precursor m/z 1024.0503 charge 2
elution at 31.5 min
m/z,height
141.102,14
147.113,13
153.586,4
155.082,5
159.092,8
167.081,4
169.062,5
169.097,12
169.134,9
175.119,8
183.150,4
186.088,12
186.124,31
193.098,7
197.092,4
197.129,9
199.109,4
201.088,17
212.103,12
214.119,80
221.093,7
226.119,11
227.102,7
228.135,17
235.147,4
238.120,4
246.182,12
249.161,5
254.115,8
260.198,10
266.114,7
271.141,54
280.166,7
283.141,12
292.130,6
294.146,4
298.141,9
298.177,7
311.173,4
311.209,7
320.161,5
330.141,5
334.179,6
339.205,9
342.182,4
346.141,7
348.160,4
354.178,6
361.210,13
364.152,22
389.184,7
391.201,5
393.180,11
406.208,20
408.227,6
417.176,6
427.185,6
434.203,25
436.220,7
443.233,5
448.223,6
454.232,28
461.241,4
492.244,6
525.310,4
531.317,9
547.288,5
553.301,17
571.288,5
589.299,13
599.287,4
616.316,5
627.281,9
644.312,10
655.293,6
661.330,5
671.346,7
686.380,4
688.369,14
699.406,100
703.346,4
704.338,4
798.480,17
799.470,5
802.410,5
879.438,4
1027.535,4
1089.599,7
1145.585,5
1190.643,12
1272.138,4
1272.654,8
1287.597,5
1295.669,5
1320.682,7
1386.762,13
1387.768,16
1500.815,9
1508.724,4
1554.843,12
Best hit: NVGYINPVTYQVPAGIDVK (99%)
Calculated monoisotopic mass: 2046.0786 Da
Precursor error: +3.6 ppm
Matched intensity: 67%
Observed mass: 2046.086 Da
Matched peaks: 147.113 (y1+ +K) | 246.182 (y2+ +V) | 361.210 (y3+ +D) | 531.317 (y5+ +GI) | 699.406 (y7+ +PA) | 798.480 (y8+ +V) | 1089.599 (y10+ +YQ) | 1190.643 (y11+ +T) | 1386.762 (y13+ +PV) | 1500.815 (y14+ +N) | 214.119 (b2+ +NV) | 271.141 (b3+ +G) | 434.203 (b4+ +Y) | 547.288 (b5+ +I) | 661.330 (b6+ +N) | 197.092 (b2-NH3+) | 254.115 (b3-NH3+) | 417.176 (b4-NH3+) | 644.312 (b6-NH3+) | 186.124 (a2+) | 406.208 (a4+) | 141.102 (int. PA-CO) | 169.097 (int. PA) | 169.134 (int. PV-CO) | 193.098 (int. GY-CO) | 197.129 (int. PV) | 212.103 (int. NP) | 221.093 (int. GY) | 226.119 (int. PAG) | 228.135 (int. IN) | 280.166 (int. PVT-H2O) | 292.130 (int. YQ) | 298.177 (int. PVT) | 311.173 (int. NPV) | 320.161 (int. VGY) | 334.179 (int. GYI) | 339.205 (int. PAGI) | 391.201 (int. YIN) | 393.180 (int. TYQ) | 448.223 (int. GYIN) | 454.232 (int. PAGID) | 461.241 (int. PVTY) | 492.244 (int. VTYQ) | 553.301 (int. PAGIDV) | 589.299 (int. PVTYQ) | 688.369 (int. PVTYQV) | 1387.768 (y13+ 13C)

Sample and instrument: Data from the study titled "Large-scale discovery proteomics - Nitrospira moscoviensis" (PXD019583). In terms of species, the sample is from Nitrospira moscoviensis. Sample conditions: strain: M-1; genome: NZ_CP011801.1; material: cells; medium: NOB mineral salts medium with nitrite; setting: membrane bioreactor, steady state; extract: membrane protein fraction (DDM solubilised). Digestion protease: trypsin. The instrument was Q Exactive.